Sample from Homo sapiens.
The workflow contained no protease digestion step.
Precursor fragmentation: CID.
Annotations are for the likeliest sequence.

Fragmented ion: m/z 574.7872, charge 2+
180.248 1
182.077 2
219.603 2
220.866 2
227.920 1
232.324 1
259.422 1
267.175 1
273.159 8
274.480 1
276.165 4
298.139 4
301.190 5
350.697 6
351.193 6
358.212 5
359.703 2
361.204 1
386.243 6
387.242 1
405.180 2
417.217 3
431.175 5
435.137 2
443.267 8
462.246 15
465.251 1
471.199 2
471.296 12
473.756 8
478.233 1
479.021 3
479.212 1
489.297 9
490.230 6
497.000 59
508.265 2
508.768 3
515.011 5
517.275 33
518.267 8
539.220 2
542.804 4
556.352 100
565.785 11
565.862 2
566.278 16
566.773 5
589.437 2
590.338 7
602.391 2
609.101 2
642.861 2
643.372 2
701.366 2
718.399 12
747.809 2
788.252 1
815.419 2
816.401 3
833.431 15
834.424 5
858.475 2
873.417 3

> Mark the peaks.
276.165 (y2); 298.139 (b3-H2O); 350.697 (y5-H2O++); 351.193 (y5-NH3++); 359.703 (y5++); 417.217 (y6++); 431.175 (b4); 462.246 (y3); 465.251 (y7-NH3++); 473.756 (y7++); 479.212 (b8-NH3++); 508.265 (y8-H2O++); 508.768 (y8-NH3++); 517.275 (y8++); 565.785 (precursor-H2O++); 566.278 (precursor-NH3++); 590.338 (y4); 701.366 (y5-NH3); 718.399 (y5); 815.419 (y6-H2O); 816.401 (y6-NH3); 833.431 (y6); 873.417 (b7)

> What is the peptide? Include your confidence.
DSIDQKWTR, 0.99

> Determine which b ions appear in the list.
b4 and b7.

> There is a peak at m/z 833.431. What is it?
Ion: y6. m/z: 833.431. Corresponds to the last 6 residues (DQKWTR), charge 1+.

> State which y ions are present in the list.
y2, y3, y4, y5, y6, y7 and y8.